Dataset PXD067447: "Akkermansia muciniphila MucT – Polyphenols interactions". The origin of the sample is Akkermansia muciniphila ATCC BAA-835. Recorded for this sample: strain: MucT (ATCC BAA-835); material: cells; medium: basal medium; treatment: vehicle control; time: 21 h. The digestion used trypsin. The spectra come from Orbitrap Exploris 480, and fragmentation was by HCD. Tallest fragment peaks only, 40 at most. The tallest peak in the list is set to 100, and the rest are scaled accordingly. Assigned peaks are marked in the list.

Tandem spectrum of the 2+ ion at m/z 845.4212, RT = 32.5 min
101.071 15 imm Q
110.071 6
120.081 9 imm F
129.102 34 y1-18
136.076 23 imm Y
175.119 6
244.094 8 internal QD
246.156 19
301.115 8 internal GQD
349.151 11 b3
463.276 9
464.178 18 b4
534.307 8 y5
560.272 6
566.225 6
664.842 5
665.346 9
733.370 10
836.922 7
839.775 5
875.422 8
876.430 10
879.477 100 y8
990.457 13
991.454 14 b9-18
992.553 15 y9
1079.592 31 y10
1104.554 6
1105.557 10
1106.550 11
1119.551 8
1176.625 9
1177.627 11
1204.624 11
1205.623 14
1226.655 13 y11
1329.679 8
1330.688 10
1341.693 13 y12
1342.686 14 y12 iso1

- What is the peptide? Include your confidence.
  YGQDFSIPTFAGMKK, secure

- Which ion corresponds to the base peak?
  The annotation at m/z 879.477 is y8, which stands for the last 8 residues (PTFAGMKK), charge 1+.

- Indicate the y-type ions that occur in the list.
  y5, y8, y9, y10, y11 and y12.

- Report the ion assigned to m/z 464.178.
  That's b4 at m/z 464.178, in other words the first 4 residues (YGQD), charge 1+.

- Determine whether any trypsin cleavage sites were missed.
  The number of missed sites is 1: after K14.